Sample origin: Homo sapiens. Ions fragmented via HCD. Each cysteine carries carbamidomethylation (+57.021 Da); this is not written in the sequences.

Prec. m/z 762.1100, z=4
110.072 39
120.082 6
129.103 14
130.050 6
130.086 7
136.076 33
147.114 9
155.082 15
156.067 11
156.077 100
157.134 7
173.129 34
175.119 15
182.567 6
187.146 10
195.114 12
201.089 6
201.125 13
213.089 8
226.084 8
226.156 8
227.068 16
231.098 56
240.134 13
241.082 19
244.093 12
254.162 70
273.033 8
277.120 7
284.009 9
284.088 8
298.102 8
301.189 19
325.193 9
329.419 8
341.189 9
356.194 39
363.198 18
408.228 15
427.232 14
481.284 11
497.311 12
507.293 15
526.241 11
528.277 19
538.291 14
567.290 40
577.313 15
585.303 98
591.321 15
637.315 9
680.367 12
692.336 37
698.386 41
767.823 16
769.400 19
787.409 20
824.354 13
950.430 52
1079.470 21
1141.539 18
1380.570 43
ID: RPPPEDEEEEGDPGLGTVEDQALGTASLH
How sure: 90%
Lower-ranked matches: none close
Formula: C127H197N35O52; Calculated mass: 3044.3847 Da; Error: +8.6 ppm; Bond coverage: 15 of 28; Species: Homo sapiens; Neutral mass: 3044.411 Da; Residues the ladder does not order: R1-P2, P3-E5, E10-D12, P13-G14, G16-V18, E19-A22, S27-L28
Ions assigned:
156.077 → y(1)
356.194 → y(3)
427.232 → y(4)
528.277 → y(5)
585.303 → y(6)
698.386 → y(7)
1141.539 → y(11)
254.162 → b(2)
577.313 → b(5)
692.336 → b(6)
950.430 → b(8)
1079.470 → b(9)
1380.570 → b(12)
767.823 → b(14)²⁺
824.354 → b(15)²⁺
567.290 → y(6)-H2O
680.367 → y(7)-H2O
155.082 → PG internal
173.129 → TV-CO internal
195.114 → PP internal
201.125 → TV internal
213.089 → DP internal
244.093 → DQ internal
110.072 → imm(H)